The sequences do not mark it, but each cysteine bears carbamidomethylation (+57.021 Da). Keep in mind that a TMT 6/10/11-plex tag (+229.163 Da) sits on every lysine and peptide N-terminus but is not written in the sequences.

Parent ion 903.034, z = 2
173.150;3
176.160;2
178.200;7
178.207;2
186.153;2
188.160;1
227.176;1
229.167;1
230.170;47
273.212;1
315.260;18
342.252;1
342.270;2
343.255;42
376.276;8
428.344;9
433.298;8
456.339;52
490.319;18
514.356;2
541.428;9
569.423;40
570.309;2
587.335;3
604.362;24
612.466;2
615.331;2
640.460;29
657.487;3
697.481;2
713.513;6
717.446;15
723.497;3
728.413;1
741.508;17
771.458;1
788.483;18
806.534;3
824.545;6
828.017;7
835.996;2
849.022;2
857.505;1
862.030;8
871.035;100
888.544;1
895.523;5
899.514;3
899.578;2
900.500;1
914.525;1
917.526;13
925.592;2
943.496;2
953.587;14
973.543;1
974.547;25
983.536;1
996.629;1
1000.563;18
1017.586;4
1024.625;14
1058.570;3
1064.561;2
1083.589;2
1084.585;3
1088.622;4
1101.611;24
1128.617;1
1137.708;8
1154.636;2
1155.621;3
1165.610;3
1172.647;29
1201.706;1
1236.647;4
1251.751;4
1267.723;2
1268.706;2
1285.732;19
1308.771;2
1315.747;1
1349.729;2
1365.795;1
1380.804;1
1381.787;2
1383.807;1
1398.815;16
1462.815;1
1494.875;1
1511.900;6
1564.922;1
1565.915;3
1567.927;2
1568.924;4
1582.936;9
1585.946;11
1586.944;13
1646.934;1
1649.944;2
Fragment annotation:
227.176  internal LL
230.170  cleaved tag
315.260  a1
343.255  b1
376.276  y1
428.344  a2
433.298  y2
456.339  b2
490.319  y3
541.428  a3
569.423  b3
587.335  y4-NH3
604.362  y4
612.466  a4
640.460  b4
713.513  a5
717.446  y5
723.497  b5-H2O
741.508  b5
771.458  y6-NH3
788.483  y6
824.545  b6-CH4SO
871.035  parent-CH4SO^2
888.544  b6
899.514  y7-H2O
900.500  y7-NH3
917.526  y7
953.587  b7-CH4SO
1000.563  y8-CH4SO
1017.586  b7
1024.625  b8-CH4SO
1064.561  y8
1088.622  b8
1101.611  y9-CH4SO
1137.708  b9-CH4SO
1165.610  y9
1172.647  y10-CH4SO
1201.706  b9
1236.647  y10
1251.751  b10-CH4SO
1285.732  y11-CH4SO
1308.771  b11-CH4SO
1315.747  b10
1349.729  y11
1365.795  b12-CH4SO
1398.815  y12-CH4SO
1462.815  y12
Plausible peptides: {"LLLATM[+15.9949]EALNGGK": "99%"}
Modified residues: oxidation on M6
Formula: C74[13C]8H143N17[15N]2O23S
Monoisotopic mass: 1804.0534 Da
Share of listed intensity explained: 80%
Bonds covered: 12 of 12
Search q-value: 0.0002
Species: Mus musculus

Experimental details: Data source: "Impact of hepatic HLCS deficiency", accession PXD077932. organism=Mus musculus. The sample: run type: fraction series; material: liver; genotype: Hlcs floxed; time: 24 h fasted; tmt mix: eGFP-injected control and iCre-injected Hlcs liver knockout; fraction: 24. Digested with trypsin. Acquisition details: instrument Orbitrap Fusion Lumos, fragmentation HCD.